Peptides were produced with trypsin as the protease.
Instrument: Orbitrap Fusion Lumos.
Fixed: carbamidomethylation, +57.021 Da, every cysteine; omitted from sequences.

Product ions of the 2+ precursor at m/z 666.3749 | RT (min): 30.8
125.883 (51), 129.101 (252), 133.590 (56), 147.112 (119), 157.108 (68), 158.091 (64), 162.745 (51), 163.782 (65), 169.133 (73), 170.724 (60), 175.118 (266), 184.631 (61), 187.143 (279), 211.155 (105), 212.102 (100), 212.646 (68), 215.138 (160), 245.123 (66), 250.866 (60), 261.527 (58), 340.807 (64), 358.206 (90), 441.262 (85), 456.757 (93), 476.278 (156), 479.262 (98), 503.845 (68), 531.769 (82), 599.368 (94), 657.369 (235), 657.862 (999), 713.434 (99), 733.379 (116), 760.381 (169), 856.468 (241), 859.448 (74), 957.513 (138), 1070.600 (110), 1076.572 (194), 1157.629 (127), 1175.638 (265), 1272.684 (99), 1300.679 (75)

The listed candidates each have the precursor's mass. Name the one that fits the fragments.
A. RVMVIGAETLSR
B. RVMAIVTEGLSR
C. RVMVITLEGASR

The answer is A. Matched b and y fragment ions: 11 for A, 7 for B and 7 for C.

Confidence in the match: secure, 99%
Fragment annotation:
657.86 p-NH3^2
187.14 TL-CO internal
175.12 y1
1175.64 y11
856.47 b8
657.37 p-H2O^2
1076.57 y10
215.14 TL internal
476.28 y4
957.51 b9
1157.63 b11
733.38 y7
1070.60 b10
479.26 b9^2
599.37 b5
358.21 y3-NH3
157.11 y1-H2O
245.12 y2-NH3
158.09 y1-NH3